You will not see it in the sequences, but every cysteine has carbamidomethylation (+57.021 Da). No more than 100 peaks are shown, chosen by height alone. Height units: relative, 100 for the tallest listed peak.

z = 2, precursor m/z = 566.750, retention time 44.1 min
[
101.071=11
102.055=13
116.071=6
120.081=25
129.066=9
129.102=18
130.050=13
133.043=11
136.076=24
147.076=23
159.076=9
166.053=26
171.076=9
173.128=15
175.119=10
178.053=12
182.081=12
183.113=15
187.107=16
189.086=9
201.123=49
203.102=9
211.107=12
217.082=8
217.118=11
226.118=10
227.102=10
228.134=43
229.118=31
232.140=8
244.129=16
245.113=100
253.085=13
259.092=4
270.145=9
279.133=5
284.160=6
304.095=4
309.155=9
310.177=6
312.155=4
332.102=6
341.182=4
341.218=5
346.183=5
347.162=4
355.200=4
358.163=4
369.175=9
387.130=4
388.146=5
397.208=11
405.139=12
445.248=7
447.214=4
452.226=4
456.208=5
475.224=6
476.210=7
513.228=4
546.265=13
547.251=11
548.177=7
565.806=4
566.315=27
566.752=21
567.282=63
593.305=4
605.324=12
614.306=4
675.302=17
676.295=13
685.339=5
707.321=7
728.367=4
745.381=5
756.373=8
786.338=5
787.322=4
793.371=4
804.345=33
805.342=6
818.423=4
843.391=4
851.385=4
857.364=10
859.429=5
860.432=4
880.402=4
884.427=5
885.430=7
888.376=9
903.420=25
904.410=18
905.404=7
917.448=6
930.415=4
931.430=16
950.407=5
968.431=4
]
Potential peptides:
- INISEGNCPE: 80%
- another sequence or form: 20%
Observed mass: 1131.485 Da
What each peak is:
m/z 245.11: y2
m/z 405.14: y3
m/z 228.13: b2
m/z 341.22: b3
m/z 614.31: b6
m/z 728.37: b7
m/z 888.38: b8
m/z 130.05: y1-H2O
m/z 227.10: y2-H2O
m/z 387.13: y3-H2O
m/z 211.11: b2-NH3
m/z 968.43: b9-NH3
m/z 566.75: p++
m/z 332.10: internal GNC
m/z 388.15: internal SEGN
m/z 102.06: imm E
m/z 133.04: imm C(cam)

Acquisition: The sample was sourced from Mus musculus. Data were acquired on peptides that had not been treated with a protease. Mass spectrometer: Q Exactive.